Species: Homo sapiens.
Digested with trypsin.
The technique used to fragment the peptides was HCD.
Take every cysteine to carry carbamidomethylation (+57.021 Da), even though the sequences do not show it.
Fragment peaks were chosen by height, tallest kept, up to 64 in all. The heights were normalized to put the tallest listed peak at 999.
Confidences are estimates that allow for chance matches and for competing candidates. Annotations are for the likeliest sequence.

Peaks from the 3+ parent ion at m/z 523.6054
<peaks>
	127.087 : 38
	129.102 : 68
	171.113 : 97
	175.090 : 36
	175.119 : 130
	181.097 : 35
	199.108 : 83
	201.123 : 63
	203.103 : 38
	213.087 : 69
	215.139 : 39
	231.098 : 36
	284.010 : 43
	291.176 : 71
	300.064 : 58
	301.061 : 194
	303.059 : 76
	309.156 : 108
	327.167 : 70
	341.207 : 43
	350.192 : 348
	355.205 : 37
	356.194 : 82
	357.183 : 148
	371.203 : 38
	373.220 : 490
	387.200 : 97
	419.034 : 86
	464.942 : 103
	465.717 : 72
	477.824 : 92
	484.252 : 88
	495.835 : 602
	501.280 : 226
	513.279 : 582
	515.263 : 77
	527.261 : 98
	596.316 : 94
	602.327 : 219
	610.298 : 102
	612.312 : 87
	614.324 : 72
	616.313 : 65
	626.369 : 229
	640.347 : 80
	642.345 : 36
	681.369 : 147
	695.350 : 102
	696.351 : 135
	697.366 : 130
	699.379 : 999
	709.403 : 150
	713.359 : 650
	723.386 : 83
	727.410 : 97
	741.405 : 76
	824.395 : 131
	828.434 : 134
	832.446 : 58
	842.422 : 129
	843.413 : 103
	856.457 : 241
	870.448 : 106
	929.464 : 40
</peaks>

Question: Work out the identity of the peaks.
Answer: 175.12 is y1 +R; 373.22 is y3 +PT; 501.28 is y4 +Q; 602.33 is y5 +T; 699.38 is y6 +P; 350.19 is y6^2; 828.43 is y7 +E; 929.46 is y8 +T; 527.26 is b5; 640.35 is b6 +L; 371.20 is b7^2 +T; 870.45 is b8 +E; 484.25 is b9^2 +P; 355.21 is y3-H2O; 356.19 is y3-NH3; 681.37 is y6-H2O; 723.39 is b7-H2O; 309.16 is PTQ-H2O internal; 327.17 is PTQ internal

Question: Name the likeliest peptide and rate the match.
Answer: [Acetyl]-GRGVDLTEPTQPTR
Match confidence: confident

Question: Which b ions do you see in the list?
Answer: b5, b6, b7, b8 and b9.